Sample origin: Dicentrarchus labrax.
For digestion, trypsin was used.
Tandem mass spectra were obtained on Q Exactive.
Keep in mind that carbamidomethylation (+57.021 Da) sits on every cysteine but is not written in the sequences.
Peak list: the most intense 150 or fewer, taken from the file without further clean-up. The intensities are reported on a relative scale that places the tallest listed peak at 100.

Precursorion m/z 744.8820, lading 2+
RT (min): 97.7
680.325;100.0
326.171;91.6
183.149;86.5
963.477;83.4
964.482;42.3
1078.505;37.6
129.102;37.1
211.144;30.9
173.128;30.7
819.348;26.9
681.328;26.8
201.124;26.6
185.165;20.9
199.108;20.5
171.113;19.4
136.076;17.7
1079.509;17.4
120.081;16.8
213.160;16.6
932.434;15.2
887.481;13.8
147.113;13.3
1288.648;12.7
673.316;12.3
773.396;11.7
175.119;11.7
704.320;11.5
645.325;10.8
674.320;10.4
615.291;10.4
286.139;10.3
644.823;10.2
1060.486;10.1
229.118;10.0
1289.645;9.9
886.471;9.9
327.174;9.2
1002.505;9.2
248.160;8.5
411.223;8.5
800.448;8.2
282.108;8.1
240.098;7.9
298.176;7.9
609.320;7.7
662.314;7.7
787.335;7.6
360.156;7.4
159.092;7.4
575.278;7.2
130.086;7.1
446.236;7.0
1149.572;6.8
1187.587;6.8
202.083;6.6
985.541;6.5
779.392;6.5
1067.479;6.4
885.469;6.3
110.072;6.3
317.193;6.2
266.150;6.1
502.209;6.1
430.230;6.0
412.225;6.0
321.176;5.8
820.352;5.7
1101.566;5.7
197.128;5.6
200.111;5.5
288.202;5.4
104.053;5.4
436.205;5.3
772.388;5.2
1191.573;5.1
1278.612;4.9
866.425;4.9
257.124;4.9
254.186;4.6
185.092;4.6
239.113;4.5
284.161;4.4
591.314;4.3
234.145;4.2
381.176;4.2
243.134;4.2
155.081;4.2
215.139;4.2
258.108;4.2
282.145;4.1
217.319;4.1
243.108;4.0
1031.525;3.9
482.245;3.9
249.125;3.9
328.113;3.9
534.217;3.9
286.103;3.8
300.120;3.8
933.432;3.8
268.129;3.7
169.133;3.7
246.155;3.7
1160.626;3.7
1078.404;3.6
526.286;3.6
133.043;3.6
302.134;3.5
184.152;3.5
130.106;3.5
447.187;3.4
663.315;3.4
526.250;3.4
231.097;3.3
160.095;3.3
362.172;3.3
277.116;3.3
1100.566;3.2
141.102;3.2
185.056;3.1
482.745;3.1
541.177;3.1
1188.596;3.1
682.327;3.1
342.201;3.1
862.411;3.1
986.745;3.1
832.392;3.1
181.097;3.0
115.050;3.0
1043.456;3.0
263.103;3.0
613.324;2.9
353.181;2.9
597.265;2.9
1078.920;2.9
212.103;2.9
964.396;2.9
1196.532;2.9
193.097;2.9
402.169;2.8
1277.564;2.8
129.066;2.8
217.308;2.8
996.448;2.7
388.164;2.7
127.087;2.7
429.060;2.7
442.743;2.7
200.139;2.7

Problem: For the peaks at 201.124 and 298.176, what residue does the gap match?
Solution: The separation is 97.052, consistent with proline (P) at residue mass 97.053.

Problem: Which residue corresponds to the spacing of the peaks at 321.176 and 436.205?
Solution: The spacing of 115.029 matches aspartate (D), whose residue mass is 115.027.

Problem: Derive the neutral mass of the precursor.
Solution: Evaluating 2 × (m/z − 1.00728) gives 1487.749 Da.

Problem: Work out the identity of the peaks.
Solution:
120.08,imm. F
129.10,y1-H2O
130.09,y1-NH3
130.11,y1-H2O 13C
147.11,y1
173.13,a2
201.12,b2
234.15,y2
266.15,int PSV-H2O
282.11,int DPS-H2O
284.16,int PSV
298.18,b3
300.12,int DPS
321.18,y3
326.17,int PID
327.17,int PID 13C
360.16,int PFD
436.21,y4
447.19,int PFDS
482.25,y9++
482.75,y9++ 13C
526.29,b5
534.22,int PFDSS
609.32,int PIDPSV
644.82,y12++
645.33,y12++ 13C
662.31,y6-H2O
663.32,y6-H2O 13C
680.33,y6
681.33,y6 13C
682.33,y6 13C2
779.39,y7
866.43,y8
963.48,y9
964.48,y9 13C
1060.49,y10-H2O
1078.51,y10
1079.51,y10 13C
1288.65,y12
1289.65,y12 13C

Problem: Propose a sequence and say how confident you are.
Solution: SLPIDPSVPFDSSK
Posterior probability: 0.99

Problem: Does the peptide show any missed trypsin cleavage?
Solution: No missed sites.

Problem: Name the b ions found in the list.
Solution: b2, b3 and b5.

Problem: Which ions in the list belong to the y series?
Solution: y1, y2, y3, y4, y6, y7, y8, y9, y10 and y12.

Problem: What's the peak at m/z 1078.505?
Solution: m/z: 1078.505 | Ion: y10 | Description: the last 10 residues (DPSVPFDSSK), charge 1+